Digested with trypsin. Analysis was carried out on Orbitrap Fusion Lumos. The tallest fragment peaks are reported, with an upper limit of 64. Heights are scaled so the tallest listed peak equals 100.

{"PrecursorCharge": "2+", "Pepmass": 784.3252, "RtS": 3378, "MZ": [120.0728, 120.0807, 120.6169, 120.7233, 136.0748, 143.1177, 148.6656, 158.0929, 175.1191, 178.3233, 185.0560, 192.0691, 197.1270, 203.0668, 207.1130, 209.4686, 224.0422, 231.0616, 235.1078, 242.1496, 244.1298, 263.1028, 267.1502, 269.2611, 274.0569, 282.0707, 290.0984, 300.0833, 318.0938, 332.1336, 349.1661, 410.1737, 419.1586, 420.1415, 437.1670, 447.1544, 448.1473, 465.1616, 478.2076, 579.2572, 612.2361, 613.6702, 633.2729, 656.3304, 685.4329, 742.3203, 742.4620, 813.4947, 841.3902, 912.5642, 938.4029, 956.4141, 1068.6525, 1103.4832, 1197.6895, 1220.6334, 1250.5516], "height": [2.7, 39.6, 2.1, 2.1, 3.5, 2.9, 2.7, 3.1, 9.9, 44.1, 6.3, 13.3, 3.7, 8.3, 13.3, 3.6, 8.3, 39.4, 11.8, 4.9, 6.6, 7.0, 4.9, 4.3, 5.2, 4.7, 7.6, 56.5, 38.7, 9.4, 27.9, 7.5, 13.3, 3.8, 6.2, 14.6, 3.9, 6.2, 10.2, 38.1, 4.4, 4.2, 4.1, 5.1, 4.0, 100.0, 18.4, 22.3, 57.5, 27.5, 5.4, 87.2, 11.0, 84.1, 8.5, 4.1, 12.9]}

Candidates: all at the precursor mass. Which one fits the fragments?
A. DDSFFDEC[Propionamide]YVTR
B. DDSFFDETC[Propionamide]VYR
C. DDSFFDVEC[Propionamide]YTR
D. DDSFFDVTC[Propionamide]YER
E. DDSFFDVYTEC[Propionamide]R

Answer E: DDSFFDVYTEC[Propionamide]R.

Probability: 99%
Peaks accounted for:
Imm-F: 120.0807
Imm-Y: 136.0748
y1-NH3: 158.0929
y1: 175.1191
a2: 203.0668
internal SF-CO: 207.1130
b2: 231.0616
internal SF: 235.1078
internal FD: 263.1028
a3: 290.0984
b3-H2O: 300.0833
b3: 318.0938
y2: 349.1661
internal FFD: 410.1737
a4: 437.1670
b4-H2O: 447.1544
b4: 465.1616
y3: 478.2076
y4: 579.2572
b5: 612.2361
y5: 742.3203
y6: 841.3902
y7-H2O: 938.4029
y7: 956.4141
y8: 1103.4832
y9: 1250.5516